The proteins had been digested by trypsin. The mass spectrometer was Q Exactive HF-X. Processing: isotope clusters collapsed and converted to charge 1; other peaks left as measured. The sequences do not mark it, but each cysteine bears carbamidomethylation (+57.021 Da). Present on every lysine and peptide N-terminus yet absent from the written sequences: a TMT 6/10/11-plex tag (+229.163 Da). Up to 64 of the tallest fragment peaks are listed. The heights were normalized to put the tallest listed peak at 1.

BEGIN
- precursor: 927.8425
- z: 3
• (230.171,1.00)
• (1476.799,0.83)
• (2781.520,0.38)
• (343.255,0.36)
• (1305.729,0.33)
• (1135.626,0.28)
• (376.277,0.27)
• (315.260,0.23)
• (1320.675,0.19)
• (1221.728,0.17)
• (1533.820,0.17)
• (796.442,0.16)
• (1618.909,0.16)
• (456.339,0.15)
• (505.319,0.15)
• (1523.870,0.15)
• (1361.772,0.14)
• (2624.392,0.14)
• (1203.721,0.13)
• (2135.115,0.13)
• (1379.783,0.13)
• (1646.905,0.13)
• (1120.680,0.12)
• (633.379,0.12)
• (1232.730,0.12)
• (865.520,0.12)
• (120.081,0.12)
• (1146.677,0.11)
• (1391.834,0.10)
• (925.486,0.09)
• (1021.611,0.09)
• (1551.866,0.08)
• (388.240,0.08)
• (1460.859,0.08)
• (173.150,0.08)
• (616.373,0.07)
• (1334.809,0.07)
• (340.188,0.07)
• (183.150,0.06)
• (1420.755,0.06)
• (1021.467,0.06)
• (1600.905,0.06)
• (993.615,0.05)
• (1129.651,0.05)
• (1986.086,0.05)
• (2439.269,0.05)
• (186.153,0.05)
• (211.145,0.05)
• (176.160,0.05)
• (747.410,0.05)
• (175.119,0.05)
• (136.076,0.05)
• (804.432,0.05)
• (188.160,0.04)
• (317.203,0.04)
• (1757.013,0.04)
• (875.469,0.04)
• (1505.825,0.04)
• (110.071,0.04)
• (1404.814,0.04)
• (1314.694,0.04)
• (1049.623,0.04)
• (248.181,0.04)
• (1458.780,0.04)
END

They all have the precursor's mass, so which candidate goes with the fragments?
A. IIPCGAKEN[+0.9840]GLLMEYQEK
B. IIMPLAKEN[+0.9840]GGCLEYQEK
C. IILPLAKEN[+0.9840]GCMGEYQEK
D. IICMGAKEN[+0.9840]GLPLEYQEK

Select D (IICMGAKEN[+0.9840]GLPLEYQEK). Count of matched b and y ions: 9 for A, 9 for B, 9 for C and 21 for D.

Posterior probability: 99%
Ions assigned: intact tag 230.17, b_9 1476.80, precursor 2781.52, b_1 343.26, y_9 1305.73, y_7 1135.63, y_1 376.28, a_1 315.26, b_10 1533.82, y_4 796.44, a_11 1618.91, b_2 456.34, y_2 505.32, b_8 1361.77, b_11 1646.91, y_3 633.38, b_7 1232.73, y_5 925.49, b_3 616.37, int(PLE) 340.19, int(LP-CO) 183.15, y_10 1420.76, b_14 1986.09, y_17 2439.27, int(LP) 211.15, b_4 747.41, imm(Y) 136.08, b_5 804.43, b_6 875.47, a_10 1505.83, b_9-H2O 1458.78